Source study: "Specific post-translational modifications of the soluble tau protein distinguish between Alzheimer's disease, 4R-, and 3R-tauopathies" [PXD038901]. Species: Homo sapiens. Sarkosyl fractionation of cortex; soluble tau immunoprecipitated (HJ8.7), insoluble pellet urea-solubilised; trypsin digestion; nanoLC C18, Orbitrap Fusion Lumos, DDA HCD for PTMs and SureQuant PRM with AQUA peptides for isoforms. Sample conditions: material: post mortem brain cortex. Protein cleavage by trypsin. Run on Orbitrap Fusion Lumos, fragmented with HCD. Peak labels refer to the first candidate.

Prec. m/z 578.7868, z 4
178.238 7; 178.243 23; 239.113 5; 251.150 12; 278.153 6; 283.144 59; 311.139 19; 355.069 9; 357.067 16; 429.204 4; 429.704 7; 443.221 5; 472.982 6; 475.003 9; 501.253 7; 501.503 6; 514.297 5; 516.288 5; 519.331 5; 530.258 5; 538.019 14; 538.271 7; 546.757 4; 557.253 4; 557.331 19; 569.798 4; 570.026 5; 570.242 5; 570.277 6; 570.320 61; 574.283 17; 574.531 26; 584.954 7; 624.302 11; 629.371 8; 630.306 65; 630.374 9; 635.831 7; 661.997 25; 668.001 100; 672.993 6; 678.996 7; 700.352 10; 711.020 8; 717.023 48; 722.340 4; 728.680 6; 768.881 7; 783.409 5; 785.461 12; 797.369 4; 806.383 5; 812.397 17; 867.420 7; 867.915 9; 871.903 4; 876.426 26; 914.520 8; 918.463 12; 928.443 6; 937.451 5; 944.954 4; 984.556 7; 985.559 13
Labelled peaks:
ion	m/z
internal LH	251.150
y(2)	278.153
a(2)	283.144
b(2)	311.139
y(15)++++	472.982
y(16)++++	501.253
y(16)++++ isotope	501.503
y(4)	519.331
y(17)++++	538.019
y(17)++++ isotope	538.271
p-H2O++++	574.283
p-NH3++++	574.531
y(15)+++	630.306
y(10)++	635.831
y(16)+++	668.001
b(16)+++	678.996
y(11)++	700.352
y(17)+++	717.023
y(12)++	768.881
y(13)++	812.397
y(14)-H2O++	867.420
y(14)-NH3++	867.915
y(14)++	876.426
y(15)++	944.954
First choice: YFLHQSHEEREHAEKLMK (secure)
Elemental formula: C102H154N30O30S; Calculated mass: 2311.1168 Da; Mass error: +0.6 ppm; Order not shown by the fragments: E9-E14, K15-L16, M17-K18